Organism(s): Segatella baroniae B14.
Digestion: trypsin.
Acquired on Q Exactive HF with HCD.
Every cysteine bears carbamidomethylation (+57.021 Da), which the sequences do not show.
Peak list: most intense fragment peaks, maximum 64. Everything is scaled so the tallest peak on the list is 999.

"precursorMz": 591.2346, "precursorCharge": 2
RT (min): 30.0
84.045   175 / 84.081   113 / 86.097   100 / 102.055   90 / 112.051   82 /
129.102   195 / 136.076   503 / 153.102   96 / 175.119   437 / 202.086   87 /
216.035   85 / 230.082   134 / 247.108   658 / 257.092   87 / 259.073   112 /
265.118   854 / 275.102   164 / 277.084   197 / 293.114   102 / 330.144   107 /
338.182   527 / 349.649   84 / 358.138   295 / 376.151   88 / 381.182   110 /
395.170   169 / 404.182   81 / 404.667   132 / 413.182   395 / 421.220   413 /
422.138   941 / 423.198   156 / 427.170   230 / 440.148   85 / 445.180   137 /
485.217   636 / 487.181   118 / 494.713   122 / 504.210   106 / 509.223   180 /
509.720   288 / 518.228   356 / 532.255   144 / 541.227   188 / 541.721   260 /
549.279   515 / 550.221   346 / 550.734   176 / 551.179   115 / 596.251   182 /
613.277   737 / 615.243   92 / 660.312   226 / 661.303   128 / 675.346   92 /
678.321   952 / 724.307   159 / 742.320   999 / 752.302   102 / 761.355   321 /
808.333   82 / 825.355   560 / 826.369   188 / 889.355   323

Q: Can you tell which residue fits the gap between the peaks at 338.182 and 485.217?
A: A difference of 147.035 is observed; it matches methionine (M) with oxidation, residue mass 147.035.

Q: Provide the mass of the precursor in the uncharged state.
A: Take the m/z, subtract 1.00728, multiply what remains by 2, and you get 1180.455 Da.

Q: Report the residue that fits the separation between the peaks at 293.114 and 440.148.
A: The two peaks differ by 147.034; this matches methionine (M) with oxidation, residue mass 147.035.

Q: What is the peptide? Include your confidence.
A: EYM(+15.99)EQM(+15.99)YR - 0.99

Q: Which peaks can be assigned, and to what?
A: 175.119 -> y_1, 338.182 -> y_2, 485.217 -> y_3, 613.277 -> y_4, 742.320 -> y_5, 889.355 -> y_6, 445.180 -> y_6^2+, 293.114 -> b_2, 440.148 -> b_3, 421.220 -> y_3-CH4SO, 549.279 -> y_4-CH4SO, 596.251 -> y_4-NH3, 678.321 -> y_5-CH4SO, 724.307 -> y_5-H2O, 825.355 -> y_6-CH4SO, 413.182 -> y_6-CH4SO^2+, 275.102 -> b_2-H2O, 376.151 -> b_3-CH4SO, 422.138 -> b_3-H2O, 551.179 -> b_4-H2O, 102.055 -> a_1, 265.118 -> a_2, 259.073 -> internal-M(+15.99)E-H2O, 277.084 -> internal-M(+15.99)E, 84.045 -> imm E-H2O, 136.076 -> imm Y

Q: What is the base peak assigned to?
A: m/z 742.320 = y_5; the last 5 residues (EQMYR), charge 1+.

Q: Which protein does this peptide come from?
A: Fructose-1,6-bisphosphate aldolase, class II (fba, D8E032), residues 313 to 320.